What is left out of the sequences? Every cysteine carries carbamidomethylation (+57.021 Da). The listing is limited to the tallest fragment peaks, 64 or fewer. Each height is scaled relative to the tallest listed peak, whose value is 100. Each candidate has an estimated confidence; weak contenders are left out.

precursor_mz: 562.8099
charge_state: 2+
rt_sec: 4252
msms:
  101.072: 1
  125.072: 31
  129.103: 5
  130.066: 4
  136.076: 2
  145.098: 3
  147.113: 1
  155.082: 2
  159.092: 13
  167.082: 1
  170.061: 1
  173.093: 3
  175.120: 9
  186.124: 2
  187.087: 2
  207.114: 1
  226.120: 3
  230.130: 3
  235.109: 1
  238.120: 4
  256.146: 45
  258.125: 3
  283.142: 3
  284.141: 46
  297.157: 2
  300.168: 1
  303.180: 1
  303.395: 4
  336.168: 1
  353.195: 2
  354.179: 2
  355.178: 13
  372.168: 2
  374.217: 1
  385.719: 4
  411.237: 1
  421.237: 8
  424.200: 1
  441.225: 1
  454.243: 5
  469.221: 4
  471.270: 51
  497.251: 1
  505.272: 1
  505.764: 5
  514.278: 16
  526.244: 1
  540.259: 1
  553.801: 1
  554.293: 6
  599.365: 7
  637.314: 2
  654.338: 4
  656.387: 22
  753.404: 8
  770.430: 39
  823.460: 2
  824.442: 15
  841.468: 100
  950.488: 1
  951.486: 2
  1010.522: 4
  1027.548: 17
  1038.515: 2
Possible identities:
  PWANGKPAQR, probability 90%
Modifications: none | Precursor error: +14.7 ppm | Intensity explained: 84% | Source protein: Protein stunted (sun, Q9VXN2) | Species: Drosophila melanogaster | Neutral mass: 1123.605 Da | Order not shown by the fragments: none
Fragment ions: 101.072 [imm. Q] | 159.092 [imm. W] | 175.120 [y1+] | 186.124 [GK internal] | 230.130 [WA-CO internal] | 256.146 [a2+] | 258.125 [WA internal] | 284.141 [b2+] | 297.157 [PAQ internal] | 300.168 [NGK internal] | 303.180 [y2+] | 355.178 [b3+] | 372.168 [WAN internal] | 374.217 [y3+] | 385.719 [y7++] | 421.237 [y8++] | 441.225 [a4+] | 454.243 [y4-NH3+] | 469.221 [b4+] | 471.270 [y4+] | 505.764 [y9-NH3++] | 514.278 [y9++] | 526.244 [b5+] | 553.801 [prec-H2O++] | 554.293 [prec-NH3++] | 599.365 [y5+] | 637.314 [b6-NH3+] | 654.338 [b6+] | 656.387 [y6+] | 753.404 [y7-NH3+] | 770.430 [y7+] | 824.442 [y8-NH3+] | 841.468 [y8+] | 950.488 [b9+] | 1010.522 [y9-NH3+] | 1027.548 [y9+]

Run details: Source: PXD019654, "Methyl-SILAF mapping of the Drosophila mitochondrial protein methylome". Sample: Drosophila melanogaster. Peptides were produced with trypsin as the protease. Peptide fragmentation: HCD.